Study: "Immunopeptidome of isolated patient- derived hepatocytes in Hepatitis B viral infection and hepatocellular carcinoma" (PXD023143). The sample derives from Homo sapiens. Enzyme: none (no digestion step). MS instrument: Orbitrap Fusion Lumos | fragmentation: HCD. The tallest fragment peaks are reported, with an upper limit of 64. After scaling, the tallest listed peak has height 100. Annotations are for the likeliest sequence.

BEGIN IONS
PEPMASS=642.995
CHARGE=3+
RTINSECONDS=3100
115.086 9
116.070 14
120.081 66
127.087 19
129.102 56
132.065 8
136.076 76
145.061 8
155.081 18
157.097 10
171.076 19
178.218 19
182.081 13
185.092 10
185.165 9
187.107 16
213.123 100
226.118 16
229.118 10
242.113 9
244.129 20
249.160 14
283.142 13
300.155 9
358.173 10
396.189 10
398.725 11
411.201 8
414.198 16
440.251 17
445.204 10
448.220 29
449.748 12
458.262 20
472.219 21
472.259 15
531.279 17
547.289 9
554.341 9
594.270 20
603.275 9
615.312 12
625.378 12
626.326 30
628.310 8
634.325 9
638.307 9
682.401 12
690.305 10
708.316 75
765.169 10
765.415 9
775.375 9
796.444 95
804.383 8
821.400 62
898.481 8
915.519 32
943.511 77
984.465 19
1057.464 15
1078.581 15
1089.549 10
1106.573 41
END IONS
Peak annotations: immonium F 120.081; immonium Y 136.076; y2-H2O 145.061; a2 185.165; DK internal 244.129; NDK internal 358.173; b8^2 398.725; y8^2 411.201; NDKS internal 445.204; b9^2 472.259; b5 554.341; y6 594.270; b6 625.378; b7 682.401; y7-H2O 690.305; y7 708.316; b8 796.444; y8 821.400; a9 915.519; b9 943.511; y9 984.465; a10 1078.581; b10-NH3 1089.549; b10 1106.573
Call: VLRNAAGNFYINDKSTGS
Certainty: very likely, 90%
Modified residues: none
Formula: C83H131N25O28
Share of listed intensity explained: 52%
Bonds covered: 8 of 17
From protein: Delta-1-pyrroline-5-carboxylate dehydrogenase, mitochondrial (ALDH4A1, P30038)
Organism: Homo sapiens
Observed mass: 1925.963 Da
Order not shown by the fragments: V1-A5, D13-S18